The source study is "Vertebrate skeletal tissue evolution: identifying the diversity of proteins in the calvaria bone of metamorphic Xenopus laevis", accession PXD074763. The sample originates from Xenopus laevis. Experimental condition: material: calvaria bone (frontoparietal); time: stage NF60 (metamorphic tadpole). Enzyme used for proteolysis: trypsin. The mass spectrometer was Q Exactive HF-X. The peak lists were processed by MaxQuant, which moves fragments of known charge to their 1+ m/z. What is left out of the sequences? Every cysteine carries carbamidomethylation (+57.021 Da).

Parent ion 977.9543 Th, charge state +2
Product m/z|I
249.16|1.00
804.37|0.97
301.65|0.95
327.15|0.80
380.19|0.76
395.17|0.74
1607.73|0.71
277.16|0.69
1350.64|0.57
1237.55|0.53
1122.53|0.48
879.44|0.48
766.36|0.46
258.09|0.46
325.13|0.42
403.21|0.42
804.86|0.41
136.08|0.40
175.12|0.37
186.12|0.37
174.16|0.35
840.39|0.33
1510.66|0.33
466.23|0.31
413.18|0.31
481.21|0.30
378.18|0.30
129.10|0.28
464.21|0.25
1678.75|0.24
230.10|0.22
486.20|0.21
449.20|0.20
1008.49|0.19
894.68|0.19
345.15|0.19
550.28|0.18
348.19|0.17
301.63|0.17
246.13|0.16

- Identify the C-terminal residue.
  Arginine, written R.

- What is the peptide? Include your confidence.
    YIAPCLDNELSEFPMR (almost certain, 99%)

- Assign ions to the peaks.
  immonium Y	136.08
y1	175.12
internal PC-CO	230.10
a2	249.16
internal PC	258.09
b2	277.16
b3	348.19
y3	403.21
internal PCLD	486.20
y4	550.28
y6	766.36
y13^2+	804.37
y7	879.44
y8	1008.49
y9	1122.53
y10	1237.55
y11	1350.64
y12	1510.66
y13	1607.73
y14	1678.75